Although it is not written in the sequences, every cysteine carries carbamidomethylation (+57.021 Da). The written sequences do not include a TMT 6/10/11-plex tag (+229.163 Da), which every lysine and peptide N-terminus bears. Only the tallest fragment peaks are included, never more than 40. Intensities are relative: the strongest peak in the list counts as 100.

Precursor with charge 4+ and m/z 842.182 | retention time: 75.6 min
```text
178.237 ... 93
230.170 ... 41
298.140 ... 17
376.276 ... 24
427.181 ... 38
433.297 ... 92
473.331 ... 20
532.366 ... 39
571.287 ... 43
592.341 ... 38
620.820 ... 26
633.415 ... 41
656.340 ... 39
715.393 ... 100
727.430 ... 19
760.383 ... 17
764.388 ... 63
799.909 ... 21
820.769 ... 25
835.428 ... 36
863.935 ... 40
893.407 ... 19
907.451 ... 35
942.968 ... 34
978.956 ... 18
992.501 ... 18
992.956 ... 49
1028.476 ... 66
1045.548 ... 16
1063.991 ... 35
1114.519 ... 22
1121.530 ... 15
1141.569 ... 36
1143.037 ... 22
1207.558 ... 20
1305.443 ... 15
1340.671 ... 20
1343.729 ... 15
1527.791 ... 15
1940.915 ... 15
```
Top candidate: GAQTGAPAEEVAAVASGAAGGDDGGASGRPQPK
Posterior probability: 90%
Mods: only the fixed ones
Formula: C134[13C]8H231N41[15N]2O51
Theoretical neutral mass: 3364.7013 Da
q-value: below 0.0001
Source protein: Anion exchange protein (SLC4A2, A0ABI7ZZ76)
Location: 189-221
Species: Felis catus
Observed mass: 3364.699 Da
Marked peaks:
whole tag 230.17
int. PAE 298.14
y1 376.28
int. PAEE 427.18
y2 473.33
y10++ 592.34
b6 715.39
y14++ 764.39
y15++ 799.91
y16++ 835.43
y17++ 863.94
y18++ 907.45
y19++ 942.97
y20++ 992.50
b10 1141.57

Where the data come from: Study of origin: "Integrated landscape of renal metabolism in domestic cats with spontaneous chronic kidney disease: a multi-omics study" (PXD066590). This sample is of Felis catus origin. Recorded for this sample: material: kidney medulla. The protease here was trypsin. These spectra were measured on Orbitrap Fusion Lumos.